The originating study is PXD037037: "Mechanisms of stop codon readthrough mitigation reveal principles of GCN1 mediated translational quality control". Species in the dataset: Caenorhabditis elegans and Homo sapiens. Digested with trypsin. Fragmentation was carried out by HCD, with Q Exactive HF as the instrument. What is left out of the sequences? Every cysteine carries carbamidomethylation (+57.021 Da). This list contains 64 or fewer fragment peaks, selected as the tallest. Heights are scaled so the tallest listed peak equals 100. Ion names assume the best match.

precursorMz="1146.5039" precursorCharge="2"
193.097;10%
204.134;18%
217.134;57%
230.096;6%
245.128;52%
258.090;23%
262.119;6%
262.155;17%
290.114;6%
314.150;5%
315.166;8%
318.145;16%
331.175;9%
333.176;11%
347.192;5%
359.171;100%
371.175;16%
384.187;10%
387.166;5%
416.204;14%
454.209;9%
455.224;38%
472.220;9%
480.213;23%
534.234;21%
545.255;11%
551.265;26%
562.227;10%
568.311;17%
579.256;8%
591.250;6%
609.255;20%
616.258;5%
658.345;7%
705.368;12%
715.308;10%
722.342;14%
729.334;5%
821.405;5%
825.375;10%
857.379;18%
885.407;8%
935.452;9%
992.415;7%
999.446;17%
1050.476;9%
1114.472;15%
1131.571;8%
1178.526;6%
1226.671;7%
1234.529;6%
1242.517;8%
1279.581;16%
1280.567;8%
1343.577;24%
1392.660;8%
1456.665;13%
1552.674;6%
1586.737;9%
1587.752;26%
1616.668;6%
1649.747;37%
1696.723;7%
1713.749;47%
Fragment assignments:
y2 +GK	204.134
y3 +E	333.176
y4 +M[Oxidation]	480.213
y5 +E	609.255
y6 +L	722.342
y7 +Y	885.407
y8 +N	999.446
y9 +D	1114.472
y10 +Q	1242.517
y11 +T	1343.577
y12 +L	1456.665
y14 +PC	1713.749
y14++	857.379
b3 +GYP	318.145
b5 +FN	579.256
b9	1050.476
b10 +Q	1178.526
y3-H2O	315.166
y5-CH4SO	545.255
y5-H2O	591.250
y6-CH4SO	658.345
y7-CH4SO	821.405
y8-CH4SO	935.452
y11-CH4SO	1279.581
y12-CH4SO	1392.660
y14-CH4SO	1649.747
y14-NH3	1696.723
y14-CH4SO++	825.375
b5-NH3	562.227
a2	193.097
a5	551.265
internal PFN	359.171
internal PCL	371.175
internal PCLT	472.220
internal PFNPC	616.258
internal PCLTQD	715.308
internal PFNPCL	729.334
Best candidate: GYPFNPCLTQDNYLEM[Oxidation]EGK (confident, 99%)
Chemical formula: C100H146N24O34S2; Theoretical neutral mass: 2290.9875 Da; Mass error: +2.5 ppm; Bond coverage: 13 of 18; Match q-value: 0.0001; Measured neutral mass: 2290.993 Da; Residues the ladder does not order: G1-P3, F4-N5, P6-C7, G18-K19